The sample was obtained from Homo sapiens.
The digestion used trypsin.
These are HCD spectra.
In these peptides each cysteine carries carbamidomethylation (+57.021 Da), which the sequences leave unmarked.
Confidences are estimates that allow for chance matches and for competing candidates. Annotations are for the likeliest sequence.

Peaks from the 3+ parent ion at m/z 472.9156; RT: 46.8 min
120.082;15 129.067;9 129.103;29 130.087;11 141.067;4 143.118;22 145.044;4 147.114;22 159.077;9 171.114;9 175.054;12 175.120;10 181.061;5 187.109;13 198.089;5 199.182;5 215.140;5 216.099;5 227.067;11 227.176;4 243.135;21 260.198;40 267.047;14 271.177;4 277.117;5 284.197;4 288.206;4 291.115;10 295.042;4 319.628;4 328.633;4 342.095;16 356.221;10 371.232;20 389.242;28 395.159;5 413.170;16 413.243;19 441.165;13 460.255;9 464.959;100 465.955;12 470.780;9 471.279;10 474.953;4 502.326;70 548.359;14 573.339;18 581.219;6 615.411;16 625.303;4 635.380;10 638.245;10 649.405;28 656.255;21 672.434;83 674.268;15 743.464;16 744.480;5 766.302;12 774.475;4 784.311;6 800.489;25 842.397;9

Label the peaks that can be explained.
147.114 = y_1, 260.198 = y_2, 389.242 = y_3, 502.326 = y_4, 615.411 = y_5, 672.434 = y_6, 743.464 = y_7, 800.489 = y_8, 674.268 = b_7, 129.103 = y_1-18, 130.087 = y_1-17, 371.232 = y_3-18, 470.780 = y_10-18^2+, 227.067 = b_2-18, 342.095 = b_3-18, 441.165 = b_4-18, 656.255 = b_7-18, 784.311 = b_9-18, 129.067 = internal GA, 141.067 = internal GT-18, 143.118 = internal GL-28, 159.077 = internal GT, 171.114 = internal GL, 198.089 = internal GTG-18, 199.182 = internal LL-28, 215.140 = internal LE-28, 216.099 = internal GTG, 227.176 = internal LL, 243.135 = internal LE, 284.197 = internal GLL, 356.221 = internal LLE, 413.243 = internal GLLE, 471.279 = y_10-18^2+ iso1

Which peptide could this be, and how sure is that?
EDDVGTGAGLLEIK (99%)

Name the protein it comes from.
T-complex protein 1 subunit gamma (CCT3, P49368), residues 340 to 353.

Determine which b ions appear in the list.
b7.